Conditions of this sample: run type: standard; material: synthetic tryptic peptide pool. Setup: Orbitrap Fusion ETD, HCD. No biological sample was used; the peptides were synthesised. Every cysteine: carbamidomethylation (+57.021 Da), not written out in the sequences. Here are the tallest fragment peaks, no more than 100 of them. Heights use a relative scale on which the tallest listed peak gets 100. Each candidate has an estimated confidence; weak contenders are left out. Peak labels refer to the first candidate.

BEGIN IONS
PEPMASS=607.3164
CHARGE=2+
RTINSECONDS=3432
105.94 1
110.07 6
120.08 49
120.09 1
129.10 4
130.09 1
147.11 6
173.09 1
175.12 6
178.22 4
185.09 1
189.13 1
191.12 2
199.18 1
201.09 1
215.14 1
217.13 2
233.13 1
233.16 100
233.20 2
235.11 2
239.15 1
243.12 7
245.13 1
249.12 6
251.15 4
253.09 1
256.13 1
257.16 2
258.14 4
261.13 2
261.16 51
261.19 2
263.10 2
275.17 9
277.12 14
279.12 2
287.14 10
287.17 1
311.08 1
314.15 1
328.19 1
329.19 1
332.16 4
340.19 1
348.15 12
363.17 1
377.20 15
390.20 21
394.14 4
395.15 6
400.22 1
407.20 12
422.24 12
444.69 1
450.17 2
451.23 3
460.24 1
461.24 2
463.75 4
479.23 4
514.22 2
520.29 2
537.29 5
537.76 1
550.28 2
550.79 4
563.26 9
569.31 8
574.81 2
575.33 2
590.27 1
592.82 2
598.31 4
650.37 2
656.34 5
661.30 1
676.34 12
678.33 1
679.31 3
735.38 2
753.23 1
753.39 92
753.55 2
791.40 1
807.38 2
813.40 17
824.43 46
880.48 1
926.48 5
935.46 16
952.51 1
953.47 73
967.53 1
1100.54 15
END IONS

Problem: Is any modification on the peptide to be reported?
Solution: Modifications to report: none.

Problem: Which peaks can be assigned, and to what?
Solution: 147.11: y1; 275.17: y2; 422.24: y3; 569.31: y4; 656.34: y5; 753.39: y6; 377.20: y6++; 824.43: y7; 953.47: y8; 1100.54: y9; 261.16: b2; 390.20: b3; 461.24: b4; 129.10: y1-H2O; 130.09: y1-NH3; 257.16: y2-H2O; 258.14: y2-NH3; 735.38: y6-H2O; 935.46: y8-H2O; 233.16: a2; 598.31: prec-H2O++; 173.09: int EA-CO; 185.09: int PS; 201.09: int EA; 235.11: int SF; 249.12: int FE-CO; 256.13: int APS; 277.12: int FE; 314.15: int PSF-H2O; 332.16: int PSF; 348.15: int FEA; 479.23: int PSFF; 120.08: imm F

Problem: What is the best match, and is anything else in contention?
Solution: {"LFEAPSFFQK": "99%"}

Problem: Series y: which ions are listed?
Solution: y1, y2, y3, y4, y5, y6, y7, y8 and y9.

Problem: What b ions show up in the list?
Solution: b2, b3 and b4.